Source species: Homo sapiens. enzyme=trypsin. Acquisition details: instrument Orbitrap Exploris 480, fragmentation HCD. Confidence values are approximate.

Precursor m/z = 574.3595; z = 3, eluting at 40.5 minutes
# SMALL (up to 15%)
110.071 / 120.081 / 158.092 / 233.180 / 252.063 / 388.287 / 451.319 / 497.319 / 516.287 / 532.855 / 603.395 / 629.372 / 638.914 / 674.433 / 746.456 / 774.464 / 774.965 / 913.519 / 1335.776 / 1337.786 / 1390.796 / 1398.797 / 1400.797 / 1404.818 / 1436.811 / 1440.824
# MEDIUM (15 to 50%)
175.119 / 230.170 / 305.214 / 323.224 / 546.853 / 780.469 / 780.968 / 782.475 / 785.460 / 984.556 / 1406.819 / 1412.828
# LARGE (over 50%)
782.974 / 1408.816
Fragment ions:
y1-NH3 158.092
y1 175.119
cleaved tag 305.214
b4++ 497.319
y5 516.287
b5++ 546.853
b6++ 603.395
y6 629.372
b7++ 638.914
b8++ 674.433
y8 785.460
y9 913.519
y10 984.556
Interpretation: (tmtpro)-K(tmtpro)AQGVLAAQAR
Certainty: 0.99
PTMs: a TMTpro tag on the N-terminus and a TMTpro tag on K1
Elemental formula: C63[13C]14H135N19[15N]4O20
Calculated monoisotopic mass: 1720.0605 Da
Matched intensity: 27%
Source protein: Laminin subunit beta-2 (LAMB2, P55268)
Taxon: Homo sapiens
Neutral mass: 1720.057 Da